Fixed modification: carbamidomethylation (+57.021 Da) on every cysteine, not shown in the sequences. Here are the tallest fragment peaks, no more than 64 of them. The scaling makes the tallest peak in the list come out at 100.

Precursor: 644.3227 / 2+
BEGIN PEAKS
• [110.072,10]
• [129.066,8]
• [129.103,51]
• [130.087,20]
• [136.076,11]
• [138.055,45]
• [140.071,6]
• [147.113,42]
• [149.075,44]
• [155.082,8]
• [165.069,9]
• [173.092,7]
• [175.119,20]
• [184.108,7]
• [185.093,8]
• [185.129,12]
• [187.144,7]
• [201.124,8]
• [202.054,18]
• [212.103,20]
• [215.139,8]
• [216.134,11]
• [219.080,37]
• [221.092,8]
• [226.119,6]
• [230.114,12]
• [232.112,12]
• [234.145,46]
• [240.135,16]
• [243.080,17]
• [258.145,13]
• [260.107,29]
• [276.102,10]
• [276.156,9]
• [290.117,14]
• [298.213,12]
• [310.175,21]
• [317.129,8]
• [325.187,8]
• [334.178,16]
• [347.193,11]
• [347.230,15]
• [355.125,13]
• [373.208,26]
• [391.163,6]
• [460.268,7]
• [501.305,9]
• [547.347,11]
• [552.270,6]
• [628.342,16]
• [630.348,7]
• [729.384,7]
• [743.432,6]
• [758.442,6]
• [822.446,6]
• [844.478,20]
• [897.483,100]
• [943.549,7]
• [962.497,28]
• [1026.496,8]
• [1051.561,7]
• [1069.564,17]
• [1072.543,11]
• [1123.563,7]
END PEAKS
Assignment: AM(ox)ATPATPLQDR - confident
Mods: oxidation on M2
Monoisotopic mass: 1286.6289 Da
Precursor error: +1.5 ppm
Matched intensity: 23%
Cleavages seen: 6 of 11
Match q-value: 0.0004
Taxon: Spodoptera frugiperda
Precursor neutral mass: 1286.631 Da
Identified fragments: 155.082 b(2)-CH4SO; 175.119 y(1); 219.080 b(2); 226.119 b(3)-CH4SO; 290.117 b(3); 391.163 b(4); 628.342 y(5); 729.384 y(6); 897.483 y(8); 1051.561 y(10)-H2O; 1069.564 y(10)

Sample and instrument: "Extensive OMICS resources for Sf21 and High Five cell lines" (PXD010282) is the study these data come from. Species listed for the study: Spodoptera frugiperda and Trichoplusia ni. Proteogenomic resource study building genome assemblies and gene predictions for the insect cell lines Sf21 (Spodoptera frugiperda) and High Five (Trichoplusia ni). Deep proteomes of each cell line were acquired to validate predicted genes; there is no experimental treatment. The sample: strain: Sf21; material: cells; extract: tryptic peptides, high pH reversed-phase prefractionated; method: MaxQuant Andromeda peak list, HCD FTMS. Enzyme used for proteolysis: trypsin. The software merged each recognised isotope cluster into one peak at charge 1.